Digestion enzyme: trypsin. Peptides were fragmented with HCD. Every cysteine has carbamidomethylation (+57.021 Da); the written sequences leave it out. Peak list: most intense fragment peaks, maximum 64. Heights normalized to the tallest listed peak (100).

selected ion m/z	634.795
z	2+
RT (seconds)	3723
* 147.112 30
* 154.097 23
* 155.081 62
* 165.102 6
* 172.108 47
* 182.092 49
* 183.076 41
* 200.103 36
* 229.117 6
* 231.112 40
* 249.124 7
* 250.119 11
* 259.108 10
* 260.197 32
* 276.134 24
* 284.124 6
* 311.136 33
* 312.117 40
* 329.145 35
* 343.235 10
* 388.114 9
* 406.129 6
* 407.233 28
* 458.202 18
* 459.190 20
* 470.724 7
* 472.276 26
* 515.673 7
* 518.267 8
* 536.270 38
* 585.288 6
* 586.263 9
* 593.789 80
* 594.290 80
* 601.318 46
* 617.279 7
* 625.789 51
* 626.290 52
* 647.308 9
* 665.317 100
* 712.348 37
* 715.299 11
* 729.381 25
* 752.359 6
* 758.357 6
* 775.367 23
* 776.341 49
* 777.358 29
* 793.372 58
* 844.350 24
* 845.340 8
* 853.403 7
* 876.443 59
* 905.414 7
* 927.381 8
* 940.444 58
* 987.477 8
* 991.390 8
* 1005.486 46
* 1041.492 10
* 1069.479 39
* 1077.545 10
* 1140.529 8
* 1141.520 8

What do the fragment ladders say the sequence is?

Since the precursor at m/z 634.795 has charge 2+, its neutral mass is 1267.575 Da.

y-ion ladder, read starting at the C-terminus, from H2O plus a proton (19.018):
y1 147.112: +128.094 = K
y2 260.197: +113.085 = L/I
y3 407.233: +147.036 = M(+15.99)
y4 536.270: +129.037 = E
y5 665.317: +129.047 = E
y6 793.372: +128.055 = Q
y7 940.444: +147.072 = F
y8 1069.479: +129.035 = E
y9 1140.529: +71.050 = A
Interval from the last y ion to the full peptide (MH+): 128.05 = Q

b-ion ladder, read starting at the N-terminus, from a single proton (1.007):
b2 200.103: +199.096 = a mass that would fit A + Q
b3 329.145: +129.042 = E

The matching peptide is QAEFQEEM[Oxidation]LK; 1267.575 Da is its calculated mass. Caveat: nothing in these steps tells L from I.

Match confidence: 99%
Marked peaks:
* 147.112 = y1
* 172.108 = a2
* 182.092 = b2-H2O
* 183.076 = b2-NH3
* 200.103 = b2
* 260.197 = y2
* 276.134 = internal FQ
* 311.136 = b3-H2O
* 312.117 = b3-NH3
* 329.145 = b3
* 343.235 = y3-CH4SO
* 388.114 = internal EEM[Oxidation]-H2O
* 406.129 = internal EEM[Oxidation]
* 407.233 = y3
* 458.202 = b4-H2O
* 459.190 = b4-NH3
* 470.724 = y7++
* 472.276 = y4-CH4SO
* 518.267 = y4-H2O
* 536.270 = y4
* 586.263 = b5-H2O
* 601.318 = y5-CH4SO
* 625.789 = prec-H2O++
* 626.290 = prec-NH3++
* 647.308 = y5-H2O
* 665.317 = y5
* 715.299 = b6-H2O
* 729.381 = y6-CH4SO
* 775.367 = y6-H2O
* 776.341 = y6-NH3
* 793.372 = y6
* 844.350 = b7-H2O
* 845.340 = b7-NH3
* 876.443 = y7-CH4SO
* 940.444 = y7
* 991.390 = b8-H2O
* 1005.486 = y8-CH4SO
* 1069.479 = y8
* 1140.529 = y9